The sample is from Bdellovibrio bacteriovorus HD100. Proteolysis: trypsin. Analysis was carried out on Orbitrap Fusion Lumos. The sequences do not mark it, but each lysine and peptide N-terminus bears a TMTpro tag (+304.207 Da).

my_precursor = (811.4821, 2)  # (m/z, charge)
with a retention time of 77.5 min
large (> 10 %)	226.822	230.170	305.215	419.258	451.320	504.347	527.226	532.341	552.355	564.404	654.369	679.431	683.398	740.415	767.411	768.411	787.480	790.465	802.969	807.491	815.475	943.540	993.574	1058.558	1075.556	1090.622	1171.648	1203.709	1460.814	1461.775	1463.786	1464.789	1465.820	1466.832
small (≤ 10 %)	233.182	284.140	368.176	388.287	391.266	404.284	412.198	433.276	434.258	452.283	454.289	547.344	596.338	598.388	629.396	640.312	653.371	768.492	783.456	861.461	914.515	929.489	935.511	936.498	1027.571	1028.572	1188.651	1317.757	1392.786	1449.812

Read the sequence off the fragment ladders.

Precursor m/z 811.4821, charge 2+, neutral mass 1620.950 Da.

Take water plus a proton (19.018) as the start and read the y series from the C-terminus:
y1 451.320: +432.302 = K(+304.21)
y2 564.404: +113.084 = L/I
y3 679.431: +115.027 = D
y4 807.491: +128.060 = Q
y5 993.574: +186.083 = W
y6 1090.622: +97.048 = P
y7 1203.709: +113.087 = L/I
Going from the last y ion to the whole peptide (MH+): 418.25 = N with the terminal +304.21

b fragments, read from the N-terminus, starting with one proton (1.007):
b1 419.258: +418.251 = N with the terminal +304.21
b2 532.341: +113.083 = L/I
b3 629.396: +97.055 = P
b4 815.475: +186.079 = W
b5 943.540: +128.065 = Q
b6 1058.558: +115.018 = D
b7 1171.648: +113.090 = L/I
Remaining mass between the last b ion and MH+ - H2O: 432.30 = K(+304.21)

Matched to NLPWQDLK, 1620.948 Da calc. Caveat: nothing in these steps tells L from I.

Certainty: secure
Peaks accounted for: PW internal 284.140, tag ion 305.215, a1 391.266, PWQ internal 412.198, b1 419.258, y1 451.320, a2 504.347, PWQD internal 527.226, b2 532.341, y2 564.404, b3 629.396, PWQDL internal 640.312, y3 679.431, a4 787.480, y4-NH3 790.465, precursor-NH3 2+ 802.969, y4 807.491, b4 815.475, b5 943.540, y5 993.574, b6 1058.558, y6 1090.622, b7 1171.648, y7 1203.709